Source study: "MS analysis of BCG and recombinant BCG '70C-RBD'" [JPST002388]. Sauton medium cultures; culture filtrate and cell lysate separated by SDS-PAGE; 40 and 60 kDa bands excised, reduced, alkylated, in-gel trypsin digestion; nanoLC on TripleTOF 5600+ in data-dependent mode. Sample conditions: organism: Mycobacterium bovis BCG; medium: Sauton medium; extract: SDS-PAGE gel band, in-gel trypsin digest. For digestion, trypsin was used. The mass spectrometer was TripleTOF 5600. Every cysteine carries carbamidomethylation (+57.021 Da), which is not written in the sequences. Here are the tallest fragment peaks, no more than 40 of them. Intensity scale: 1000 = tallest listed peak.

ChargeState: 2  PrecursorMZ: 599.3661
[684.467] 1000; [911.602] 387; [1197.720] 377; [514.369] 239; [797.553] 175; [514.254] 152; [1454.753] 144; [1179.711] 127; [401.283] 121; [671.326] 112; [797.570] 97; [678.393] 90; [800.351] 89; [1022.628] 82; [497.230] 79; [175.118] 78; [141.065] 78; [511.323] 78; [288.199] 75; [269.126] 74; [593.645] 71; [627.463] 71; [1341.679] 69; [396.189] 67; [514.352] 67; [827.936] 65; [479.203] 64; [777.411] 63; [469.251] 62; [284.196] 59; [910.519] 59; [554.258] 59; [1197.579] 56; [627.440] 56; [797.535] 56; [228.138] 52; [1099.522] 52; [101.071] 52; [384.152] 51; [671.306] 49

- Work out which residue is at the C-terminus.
  That is arginine (R).

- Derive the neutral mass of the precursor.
  1196.718 Da, found by subtracting 1.00728 from the m/z and multiplying the difference by 2.

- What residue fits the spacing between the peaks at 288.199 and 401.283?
  The interval measures 113.084 and matches leucine or isoleucine (L/I), residue mass 113.084.

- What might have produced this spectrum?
  - GTQNLGLLILR [confident]

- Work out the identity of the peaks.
  175.118 y1+, 288.199 y2+, 401.283 y3+, 514.369 y4+, 627.463 y5+, 684.467 y6+, 797.553 y7+, 911.602 y8+, 514.254 b5+, 910.519 b9+, 1022.628 y9-NH3+, 141.065 b2-H2O+, 269.126 b3-H2O+, 384.152 b4-NH3+, 497.230 b5-NH3+, 554.258 b6-NH3+, 1197.720 precursor+, 284.196 internal LGL, 101.071 imm Q

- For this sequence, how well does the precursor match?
  The theoretical value, m/z 599.3693, yields a relative error of -5.4 ppm.

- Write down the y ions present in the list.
  y1, y2, y3, y4, y5, y6, y7 and y8.

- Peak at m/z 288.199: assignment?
  The peak at m/z 288.199 is the ion y2+, which here means the last 2 residues (LR), charge 1+.

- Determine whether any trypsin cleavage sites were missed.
  None.